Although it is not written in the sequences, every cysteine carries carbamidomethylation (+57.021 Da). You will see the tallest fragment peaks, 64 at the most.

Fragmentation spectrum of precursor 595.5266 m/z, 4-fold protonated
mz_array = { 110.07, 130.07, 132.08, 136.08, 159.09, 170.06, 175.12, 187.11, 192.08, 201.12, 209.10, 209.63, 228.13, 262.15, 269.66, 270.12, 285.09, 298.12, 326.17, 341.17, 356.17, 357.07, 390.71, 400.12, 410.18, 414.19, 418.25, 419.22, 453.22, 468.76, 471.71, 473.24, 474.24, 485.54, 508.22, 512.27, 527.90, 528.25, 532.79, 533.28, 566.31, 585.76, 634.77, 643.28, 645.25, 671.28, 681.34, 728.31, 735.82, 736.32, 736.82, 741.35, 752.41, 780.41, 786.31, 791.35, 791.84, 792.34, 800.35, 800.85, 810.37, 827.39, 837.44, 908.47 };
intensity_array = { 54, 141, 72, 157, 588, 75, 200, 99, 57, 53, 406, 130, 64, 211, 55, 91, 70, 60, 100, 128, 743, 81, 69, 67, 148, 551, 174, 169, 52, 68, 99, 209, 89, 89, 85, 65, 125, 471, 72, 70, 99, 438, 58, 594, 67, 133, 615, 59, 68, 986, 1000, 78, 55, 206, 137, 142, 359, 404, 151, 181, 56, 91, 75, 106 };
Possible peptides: {"AHFPLDVQWN[Deamidated]DLDYMDSRR": "confident"}
Precursor mass error: +1.0 ppm; Share of listed intensity explained: 78%; Backbone bonds with an ion: 15 of 18; Protein match: Lysosomal alpha-glucosidase (GAA, P10253); Organism: Homo sapiens; Residues whose order the peaks leave open: A1-H2, Y14-M15, S17-R18
Ion assignments: 736.82 y11^2 13C, 736.32 y11^2, 356.17 b3, 681.34 b6, 643.28 y10^2, 159.09 immonium W, 414.19 y6^2, 528.25 y8^2, 585.76 y9^2, 209.10 b2, 792.34 y12-NH3^2 13C, 791.84 y12-NH3^2, 473.24 int(FPLD), 780.41 b7, 175.12 y1, 800.85 y12^2 13C, 418.25 y3, 136.08 immonium Y, 800.35 y12^2, 791.35 y12-H2O^2, 209.63 y3^2, 341.17 b6^2, 908.47 b8, 326.17 int(PLD), 566.31 b5, 471.71 y7^2, 827.39 y6, 533.28 y4, 390.71 b7^2, 228.13 int(VQ), 752.41 a7, 110.07 immonium H, 453.22 b4

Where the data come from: Species of origin: Homo sapiens. Proteins were subjected to digestion with trypsin. Fragmentation used: HCD.